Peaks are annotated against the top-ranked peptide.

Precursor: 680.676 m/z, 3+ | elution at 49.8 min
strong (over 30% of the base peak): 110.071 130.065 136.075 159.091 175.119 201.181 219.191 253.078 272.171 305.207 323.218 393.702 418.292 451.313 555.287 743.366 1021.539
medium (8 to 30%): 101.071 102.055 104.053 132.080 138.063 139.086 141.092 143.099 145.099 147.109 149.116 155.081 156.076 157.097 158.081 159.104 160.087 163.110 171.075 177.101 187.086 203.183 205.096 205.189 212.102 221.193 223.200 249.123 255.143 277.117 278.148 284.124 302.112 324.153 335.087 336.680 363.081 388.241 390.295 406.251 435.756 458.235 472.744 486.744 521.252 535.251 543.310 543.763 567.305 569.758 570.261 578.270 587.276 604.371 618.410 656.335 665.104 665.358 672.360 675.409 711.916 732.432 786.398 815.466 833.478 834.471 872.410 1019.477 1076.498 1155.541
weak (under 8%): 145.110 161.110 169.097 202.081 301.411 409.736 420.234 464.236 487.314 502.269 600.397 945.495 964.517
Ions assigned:
imm W: 159.091
y2: 272.171
y5: 555.287
b1: 418.292
y7: 743.366
y1: 175.119
b7: 1021.539
imm M: 104.053
y5^2: 278.148
b3: 675.409
b2: 604.371
b5: 833.478
y8: 872.410
y2-NH3: 255.143
b4: 732.432
b5-H2O: 815.466
y10: 1076.498
y6: 656.335
imm E: 102.055
y4: 458.235
int PGE: 284.124
y9: 1019.477
b6: 964.517
Best hit: [iTRAQ8plex]-LWAGTMGFESTPGEPR [secure]
Mods: an iTRAQ 8-plex tag on the N-terminus; Formula: C84[13C]7H138N23[15N]O27S; Monoisotopic mass: 2039.0089 Da; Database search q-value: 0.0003; Measured neutral mass: 2039.006 Da

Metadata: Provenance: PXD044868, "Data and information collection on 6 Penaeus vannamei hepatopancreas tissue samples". The specimen is from Penaeus vannamei. The sample: material: hepatopancreas; treatment: white spot syndrome virus infection; time: 12 h post infection. The digestion used trypsin. Data were collected on Q Exactive HF.